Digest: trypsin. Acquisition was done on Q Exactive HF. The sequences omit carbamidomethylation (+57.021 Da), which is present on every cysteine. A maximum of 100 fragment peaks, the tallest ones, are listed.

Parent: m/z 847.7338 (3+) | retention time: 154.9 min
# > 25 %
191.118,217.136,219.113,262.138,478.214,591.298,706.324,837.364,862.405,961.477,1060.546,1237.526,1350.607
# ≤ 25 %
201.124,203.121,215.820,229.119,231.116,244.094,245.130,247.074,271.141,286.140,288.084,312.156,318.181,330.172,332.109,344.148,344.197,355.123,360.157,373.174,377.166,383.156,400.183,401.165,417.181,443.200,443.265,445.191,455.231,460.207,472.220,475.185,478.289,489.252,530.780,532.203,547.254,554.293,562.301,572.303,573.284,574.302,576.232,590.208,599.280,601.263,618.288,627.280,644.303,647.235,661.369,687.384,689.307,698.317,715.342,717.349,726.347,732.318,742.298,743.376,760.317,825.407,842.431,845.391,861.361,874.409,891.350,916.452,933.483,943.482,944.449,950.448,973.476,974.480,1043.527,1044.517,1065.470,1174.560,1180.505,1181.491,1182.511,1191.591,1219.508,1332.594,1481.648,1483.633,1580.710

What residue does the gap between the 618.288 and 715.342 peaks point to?
The interval measures 97.054 and matches proline (P), residue mass 97.053.

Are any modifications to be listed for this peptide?
No, nothing to report.

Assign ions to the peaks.
- 262.138: y2+ +DK
- 377.166: y3+ +D
- 478.214: y4+ +T
- 591.298: y5+ +I
- 706.324: y6+ +D
- 837.364: y7+ +M
- 950.448: y8+ +L
- 1065.470: y9+ +D
- 1180.505: y10+ +D
- 1237.526: y11+ +G
- 1350.607: y12+ +L
- 1481.648: y13+ +M
- 1580.710: y14+ +V
- 219.113: b2+ +AF
- 318.181: b3+ +V
- 618.288: b6+ +GNE
- 715.342: b7+ +P
- 862.405: b8+ +F
- 961.477: b9+ +V
- 1060.546: b10+ +V
- 1191.591: b11+ +M
- 460.207: y4-H2O+
- 573.284: y5-H2O+
- 1219.508: y11-H2O+
- 1332.594: y12-H2O+
- 732.318: y13-H2O++
- 472.220: b5-NH3+
- 601.263: b6-NH3+
- 698.317: b7-NH3+
- 944.449: b9-NH3+
- 1043.527: b10-NH3+
- 1174.560: b11-NH3+
- 191.118: a2+
- 933.483: a9+
- 201.124: internal DL-CO
- 203.121: internal VM-CO
- 229.119: internal DL
- 231.116: internal VM
- 244.094: internal NE
- 245.130: internal PF
- 247.074: internal MD
- 271.141: internal VGN
- 286.140: internal LGD
- 288.084: internal GDD
- 332.109: internal TDD
- 344.197: internal PFV
- 360.157: internal DLM
- 400.183: internal VGNE
- 401.165: internal LGDD
- 417.181: internal MLGD
- 443.265: internal PFVV
- 445.191: internal DITD
- 475.185: internal DDLM
- 574.302: internal PFVVM

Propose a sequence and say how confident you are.
AFVGNEPFVVMLGDDLMDITDDK (prob. 0.99)

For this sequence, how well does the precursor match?
Theoretical m/z = 847.7344, thus error = -0.8 ppm.

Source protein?
UTP--glucose-1-phosphate uridylyltransferase (gluA, O66123), residues 120 to 142.

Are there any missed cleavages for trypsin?
There are none.